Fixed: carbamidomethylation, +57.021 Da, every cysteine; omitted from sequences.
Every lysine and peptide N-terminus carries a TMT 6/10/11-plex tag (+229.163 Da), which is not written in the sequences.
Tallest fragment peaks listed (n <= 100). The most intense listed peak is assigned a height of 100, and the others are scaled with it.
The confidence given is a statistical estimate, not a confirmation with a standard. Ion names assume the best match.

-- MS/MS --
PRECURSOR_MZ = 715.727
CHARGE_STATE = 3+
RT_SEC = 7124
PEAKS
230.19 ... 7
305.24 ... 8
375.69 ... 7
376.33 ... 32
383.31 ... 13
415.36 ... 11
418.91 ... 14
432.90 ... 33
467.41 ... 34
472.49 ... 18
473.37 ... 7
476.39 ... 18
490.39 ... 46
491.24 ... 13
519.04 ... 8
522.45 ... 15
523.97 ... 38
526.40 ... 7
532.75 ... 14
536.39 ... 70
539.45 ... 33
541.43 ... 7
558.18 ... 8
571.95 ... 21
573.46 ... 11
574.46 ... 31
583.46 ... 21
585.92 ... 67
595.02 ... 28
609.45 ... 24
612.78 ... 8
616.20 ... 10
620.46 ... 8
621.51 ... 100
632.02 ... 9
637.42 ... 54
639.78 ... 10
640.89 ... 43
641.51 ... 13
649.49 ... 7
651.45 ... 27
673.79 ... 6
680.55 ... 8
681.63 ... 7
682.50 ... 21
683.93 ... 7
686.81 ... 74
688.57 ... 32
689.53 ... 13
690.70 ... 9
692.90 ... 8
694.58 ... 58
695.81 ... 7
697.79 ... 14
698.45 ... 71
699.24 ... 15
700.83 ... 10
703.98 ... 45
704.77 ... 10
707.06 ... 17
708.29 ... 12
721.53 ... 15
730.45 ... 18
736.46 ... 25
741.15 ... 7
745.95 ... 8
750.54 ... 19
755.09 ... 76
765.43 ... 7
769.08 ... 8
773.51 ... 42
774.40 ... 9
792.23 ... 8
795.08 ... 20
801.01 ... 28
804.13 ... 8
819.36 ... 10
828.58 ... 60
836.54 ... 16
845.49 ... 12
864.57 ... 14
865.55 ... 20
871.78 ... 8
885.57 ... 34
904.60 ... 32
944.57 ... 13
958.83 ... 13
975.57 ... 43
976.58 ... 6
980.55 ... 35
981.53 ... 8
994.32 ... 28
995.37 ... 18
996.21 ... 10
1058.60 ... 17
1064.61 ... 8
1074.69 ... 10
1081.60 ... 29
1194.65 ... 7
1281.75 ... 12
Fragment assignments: b3++ at 305.24, y4++ at 375.69, y1 at 376.33, b5++ at 383.31, b6++ at 432.90, b7-H2O++ at 467.41, b7++ at 476.39, y2 at 490.39, y2 isotope at 491.24, b8-H2O++ at 523.97, y7++ at 541.43, b9-H2O++ at 574.46, b9++ at 583.46, b3 at 609.45, y3-NH3 at 620.46, b10-H2O++ at 632.02, y3 at 637.42, b10++ at 640.89, y9++ at 641.51, a4 at 680.55, b11++ at 698.45, b12-H2O++ at 745.95, y4 at 750.54, b12++ at 755.09, b5 at 765.43, y12++ at 769.08, b13++ at 828.58, a6 at 836.54, b6 at 864.57, y5 at 865.55, b14++ at 885.57, y6 at 980.55, y6 isotope at 981.53, y7 at 1081.60, y8 at 1194.65, y9 at 1281.75
Peptide call: LEHVGVSLTDDLM[+15.9949]NK, 0.99
Mods: oxidation on M13 | Formula: C87[13C]8H159N21[15N]2O30S | Theoretical neutral mass: 2144.1553 Da | Protein: FAST kinase domain-containing protein 5, mitochondrial (FASTKD5, Q7L8L6) | Residues: 618-632 | Taxon: Homo sapiens

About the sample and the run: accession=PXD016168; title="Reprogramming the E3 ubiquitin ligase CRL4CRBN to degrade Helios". Origin (species): Homo sapiens. The sample: run type: fraction series; strain: Jurkat; material: cells; health: T-cell acute lymphoblastic leukemia cell line; time: 4 hours; tmt channels: vehicle (DMSO) x3, ALV1 1 µM, ALV2 1 µM; fraction: 15. The proteins underwent trypsin digestion. For these measurements the instrument was Orbitrap Fusion Lumos and fragmentation was done by CID. Fragment m/z values are accurate only to about 0.5.